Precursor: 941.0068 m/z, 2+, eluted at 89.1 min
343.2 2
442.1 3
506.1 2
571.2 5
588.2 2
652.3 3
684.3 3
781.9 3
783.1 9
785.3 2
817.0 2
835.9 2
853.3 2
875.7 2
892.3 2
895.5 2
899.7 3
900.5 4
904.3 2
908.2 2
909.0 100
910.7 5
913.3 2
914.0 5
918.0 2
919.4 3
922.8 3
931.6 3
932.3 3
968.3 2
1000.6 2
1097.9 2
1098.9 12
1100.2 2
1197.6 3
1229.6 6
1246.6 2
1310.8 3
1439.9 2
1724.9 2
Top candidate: (+229.16)-LVELTQSNDEM(+15.99)K(+229.16)
Reliability: 99%
PTMs: a TMT 6/10/11-plex tag on the N-terminus, oxidation on M11 and a TMT 6/10/11-plex tag on K12 | Calculated monoisotopic mass: 1879.9967 Da | Error: +1.3 ppm | Bonds covered: 7 of 11 | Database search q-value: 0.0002 | Protein: Alpha-actinin A (PAPYR_10900, A0ABQ8U4V7) | Species: Paratrimastix pyriformis | Precursor neutral mass: 1879.999 Da | Order not fixed by the main ion series: T5-Q6, N8-D9, E10-K12
Assignments:
343.2 2 b1
442.1 3 b2
506.1 2 ?
571.2 5 b3
588.2 2 ?
652.3 3 y3
684.3 3 b4
781.9 3 ?
783.1 9 ?
785.3 2 ?
817.0 2 ?
835.9 2 ?
853.3 2 ?
875.7 2 ?
892.3 2 ?
895.5 2 b6-H2O
899.7 3 ?
900.5 4 ?
904.3 2 ?
908.2 2 ?
909.0 100 ?
910.7 5 ?
913.3 2 ?
914.0 5 ?
918.0 2 ?
919.4 3 ?
922.8 3 ?
931.6 3 ?
932.3 3 ?
968.3 2 y6
1000.6 2 b7
1097.9 2 ?
1098.9 12 ?
1100.2 2 ?
1197.6 3 y8
1229.6 6 b9
1246.6 2 ?
1310.8 3 y9
1439.9 2 ?
1724.9 2 ?

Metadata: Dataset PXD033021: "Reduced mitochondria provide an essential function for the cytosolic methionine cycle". Source organism: Paratrimastix pyriformis. The digesting enzyme was trypsin. Which instrument and fragmentation? Orbitrap Fusion and CID. Fragment m/z values are accurate only to about 0.5.